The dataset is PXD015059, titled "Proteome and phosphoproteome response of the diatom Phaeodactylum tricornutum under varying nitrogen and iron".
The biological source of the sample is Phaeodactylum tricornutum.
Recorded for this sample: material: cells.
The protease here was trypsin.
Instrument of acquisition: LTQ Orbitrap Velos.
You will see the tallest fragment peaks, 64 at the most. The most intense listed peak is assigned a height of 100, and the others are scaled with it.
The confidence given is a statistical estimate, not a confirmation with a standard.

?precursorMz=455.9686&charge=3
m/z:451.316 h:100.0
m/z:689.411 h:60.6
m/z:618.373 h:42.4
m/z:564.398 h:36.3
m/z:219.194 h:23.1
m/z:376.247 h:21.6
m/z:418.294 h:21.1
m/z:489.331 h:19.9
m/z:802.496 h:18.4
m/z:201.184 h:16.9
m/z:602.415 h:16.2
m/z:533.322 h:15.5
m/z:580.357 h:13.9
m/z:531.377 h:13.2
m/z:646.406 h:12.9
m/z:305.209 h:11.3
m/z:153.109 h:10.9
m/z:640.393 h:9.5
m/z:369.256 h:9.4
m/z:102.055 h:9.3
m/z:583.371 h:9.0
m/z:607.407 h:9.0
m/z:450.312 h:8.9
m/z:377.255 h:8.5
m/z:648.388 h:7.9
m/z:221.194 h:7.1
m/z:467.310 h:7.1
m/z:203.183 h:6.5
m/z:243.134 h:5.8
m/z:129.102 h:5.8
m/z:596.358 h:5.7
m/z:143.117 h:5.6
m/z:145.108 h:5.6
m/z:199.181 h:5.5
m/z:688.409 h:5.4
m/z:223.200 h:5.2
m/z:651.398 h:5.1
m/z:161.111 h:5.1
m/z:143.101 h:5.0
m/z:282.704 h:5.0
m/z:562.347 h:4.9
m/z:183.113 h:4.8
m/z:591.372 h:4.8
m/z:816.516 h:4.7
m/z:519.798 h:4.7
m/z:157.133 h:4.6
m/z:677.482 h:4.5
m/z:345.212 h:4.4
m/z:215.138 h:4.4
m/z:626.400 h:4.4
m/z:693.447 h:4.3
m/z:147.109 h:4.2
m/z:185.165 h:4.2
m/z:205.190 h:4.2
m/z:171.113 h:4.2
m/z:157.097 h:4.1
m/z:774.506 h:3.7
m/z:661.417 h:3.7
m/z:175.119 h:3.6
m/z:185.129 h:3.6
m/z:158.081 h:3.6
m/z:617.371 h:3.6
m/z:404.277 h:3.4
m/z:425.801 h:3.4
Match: (itraq8)-ALEALIK(itraq8)
Confidence: confident
Precursor error: -0.9 ppm
Matched intensity: 49%
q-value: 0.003
Order not shown by the fragments: none
Peak labels: 451.316 y1; 689.411 b4; 618.373 b3; 564.398 y2; 376.247 b1; 489.331 b2; 802.496 b5; 305.209 cleaved tag; 102.055 Imm-E; 243.134 internal LE; 282.704 y2²⁺; 157.133 internal AL-CO; 677.482 y3; 215.138 internal LE-CO; 661.417 a4; 185.129 internal AL